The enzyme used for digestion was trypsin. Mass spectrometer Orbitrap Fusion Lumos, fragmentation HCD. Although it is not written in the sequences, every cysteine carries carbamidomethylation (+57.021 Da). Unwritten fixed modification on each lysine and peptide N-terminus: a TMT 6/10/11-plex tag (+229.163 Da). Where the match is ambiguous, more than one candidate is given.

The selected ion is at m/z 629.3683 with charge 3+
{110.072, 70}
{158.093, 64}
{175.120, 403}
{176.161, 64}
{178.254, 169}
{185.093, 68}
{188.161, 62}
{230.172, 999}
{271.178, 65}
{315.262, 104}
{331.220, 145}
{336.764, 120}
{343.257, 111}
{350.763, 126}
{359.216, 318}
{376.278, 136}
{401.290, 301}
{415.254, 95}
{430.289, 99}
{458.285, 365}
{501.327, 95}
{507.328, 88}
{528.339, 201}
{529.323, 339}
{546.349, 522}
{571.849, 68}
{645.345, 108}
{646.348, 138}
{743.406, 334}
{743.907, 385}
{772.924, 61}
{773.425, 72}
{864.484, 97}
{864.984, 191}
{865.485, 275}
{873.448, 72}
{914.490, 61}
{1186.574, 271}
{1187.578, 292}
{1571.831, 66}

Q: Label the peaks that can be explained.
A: 158.093 (y1-NH3); 175.120 (y1); 230.172 (tag ion); 271.178 (y2-NH3); 315.262 (a1); 343.257 (b1); 350.763 (b2²⁺); 401.290 (y3); 507.328 (b5²⁺); 571.849 (b6²⁺); 743.406 (b9²⁺); 743.907 (b9²⁺ 13C); 873.448 (y7); 1186.574 (y10); 1187.578 (y10 13C)

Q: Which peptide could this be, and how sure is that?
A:
1) LKPSEENNDILR, probability 99%

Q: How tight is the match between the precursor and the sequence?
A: m/z (calc) = 629.3631; error = +8.3 ppm.